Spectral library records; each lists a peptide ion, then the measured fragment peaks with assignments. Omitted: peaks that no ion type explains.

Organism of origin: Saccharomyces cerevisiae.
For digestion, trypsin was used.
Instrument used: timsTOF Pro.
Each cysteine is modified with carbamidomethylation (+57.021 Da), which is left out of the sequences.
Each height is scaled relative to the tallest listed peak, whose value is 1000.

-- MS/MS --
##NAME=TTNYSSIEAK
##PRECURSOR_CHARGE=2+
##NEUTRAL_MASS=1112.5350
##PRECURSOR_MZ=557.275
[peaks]
289.146 <130> a3
299.136 <245> b3-H2O
547.303 <154> y5
548.269 <113> precursor-H2O++
634.340 <1000> y6
749.340 <43> b7-H2O
779.382 <174> y7-H2O
797.404 <158> y7
911.433 <247> y8
1012.491 <138> y9
Certainty: firm, 99%

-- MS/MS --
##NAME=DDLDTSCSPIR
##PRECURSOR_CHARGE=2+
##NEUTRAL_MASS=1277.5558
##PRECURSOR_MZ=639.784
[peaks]
229.118 <32> internal-DL
231.059 <127> b2
312.153 <27> internal-LDT-H2O
330.163 <43> internal-LDT
344.144 <196> b3
385.254 <308> y3
441.164 <81> b4-H2O
459.171 <355> b4
459.209 <37> y8-H2O++
459.707 <40> y8-H2O++ isotope
472.285 <332> y4
532.226 <62> a5
542.208 <143> b5-H2O
560.218 <263> b5
629.242 <34> b6-H2O
632.317 <577> y5
719.347 <1000> y6
789.277 <28> b7-H2O
802.381 <43> y7-H2O
820.398 <97> y7
876.292 <32> b8-H2O
894.309 <31> b8
917.409 <129> y8-H2O
935.425 <1000> y8
1030.496 <127> y9-H2O
1048.505 <426> y9
1278.565 <122> precursor
Certainty: firm, 99%

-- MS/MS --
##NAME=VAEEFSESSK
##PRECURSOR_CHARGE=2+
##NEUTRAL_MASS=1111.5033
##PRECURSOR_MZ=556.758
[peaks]
303.168 <54> y3-H2O
321.173 <53> y3
391.147 <43> internal-SESS
401.204 <146> a4
429.197 <55> b4
432.207 <60> y4-H2O
450.215 <171> y4
462.699 <67> y8-H2O++
471.712 <50> y8++
498.218 <47> y9-H2O++
507.225 <166> y9++
519.245 <63> y5-H2O
537.253 <367> y5
684.316 <942> y6
792.340 <49> b7
795.350 <68> y7-H2O
813.360 <914> y7
924.388 <43> y8-H2O
942.401 <1000> y8
1013.438 <642> y9
Certainty: firm, 99%

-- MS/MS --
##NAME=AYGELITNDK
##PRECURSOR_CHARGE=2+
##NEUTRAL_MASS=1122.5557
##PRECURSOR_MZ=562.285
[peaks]
300.155 <71> internal-GEL
376.182 <58> y3
393.175 <83> a4
421.171 <102> b4
477.229 <310> y4
518.252 <89> y9-NH3++
526.768 <74> y9++
527.267 <98> y9++ isotope
553.284 <116> precursor-H2O++
590.313 <448> y5
703.395 <551> y6
832.441 <115> y7
889.461 <1000> y8
Certainty: firm, 99%